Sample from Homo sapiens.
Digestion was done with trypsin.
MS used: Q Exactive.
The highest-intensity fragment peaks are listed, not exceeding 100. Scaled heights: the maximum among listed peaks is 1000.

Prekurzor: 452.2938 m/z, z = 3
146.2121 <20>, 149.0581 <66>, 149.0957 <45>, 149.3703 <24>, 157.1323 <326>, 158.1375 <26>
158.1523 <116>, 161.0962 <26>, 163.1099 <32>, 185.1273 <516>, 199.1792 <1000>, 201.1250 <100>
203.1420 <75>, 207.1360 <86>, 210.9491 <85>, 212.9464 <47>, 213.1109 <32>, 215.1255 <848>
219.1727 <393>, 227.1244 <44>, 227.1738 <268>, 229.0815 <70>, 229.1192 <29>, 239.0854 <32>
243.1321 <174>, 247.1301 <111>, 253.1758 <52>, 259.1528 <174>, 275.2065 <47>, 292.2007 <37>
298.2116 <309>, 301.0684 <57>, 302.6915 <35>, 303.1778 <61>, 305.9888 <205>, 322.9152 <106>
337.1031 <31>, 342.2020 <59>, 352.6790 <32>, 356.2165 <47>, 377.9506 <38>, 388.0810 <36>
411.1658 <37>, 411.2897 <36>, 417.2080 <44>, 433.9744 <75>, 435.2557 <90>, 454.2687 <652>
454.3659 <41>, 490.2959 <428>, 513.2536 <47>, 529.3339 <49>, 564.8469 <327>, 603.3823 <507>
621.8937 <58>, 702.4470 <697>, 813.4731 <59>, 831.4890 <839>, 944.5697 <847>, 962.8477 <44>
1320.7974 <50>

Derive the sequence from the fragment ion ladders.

Precursor at m/z 452.2938 and 3+, hence neutral mass 1353.860 Da.

From a start of water plus a proton (19.018), the y ions read from the C-terminal end:
y2 275.2065: +256.1887 = possibly K + K
y4 490.2959: +215.0894 = perhaps N + T, or Q + S (order unknown)
y5 603.3823: +113.0864 = L/I
y6 702.4470: +99.0647 = V
y7 831.4890: +129.0420 = E
y8 944.5697: +113.0807 = L/I
Gap between the last y ion and the whole peptide (MH+): 410.30 = an unread stretch

b ions read from the N-terminal end; the starting point is a proton (1.007):
b2 227.1738: +226.1665 = possibly L/I + L/I
b3 298.2116: +71.0378 = A
b4 411.2897: +113.0781 = L/I

So far the sequence reads (226.1665 Da)ALLEVL(215.0894 Da)(256.1887 Da), with masses in place of the unread parts. L is written for L/I.

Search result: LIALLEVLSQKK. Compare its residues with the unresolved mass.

LI weighs 226.168, for the gap of 226.1665.
SQ weighs 215.091, for the gap of 215.0894.
KK weighs 256.190, for the gap of 256.1887.
Total: 1353.860 Da calculated, 1353.860 Da from the precursor.

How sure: almost certain
What each peak is: 157.1323 = internal IA-CO, 158.1375 = internal IA-CO iso1, 185.1273 = internal IA, 199.1792 = a2+, 227.1738 = b2+, 229.1192 = internal EV, 243.1321 = internal LE, 275.2065 = y2+, 298.2116 = b3+, 342.2020 = internal LEV, 356.2165 = internal LLE, 411.2897 = b4+, 490.2959 = y4+, 529.3339 = y9++, 564.8469 = y10++, 603.3823 = y5+, 702.4470 = y6+, 813.4731 = y7-H2O+, 831.4890 = y7+, 944.5697 = y8+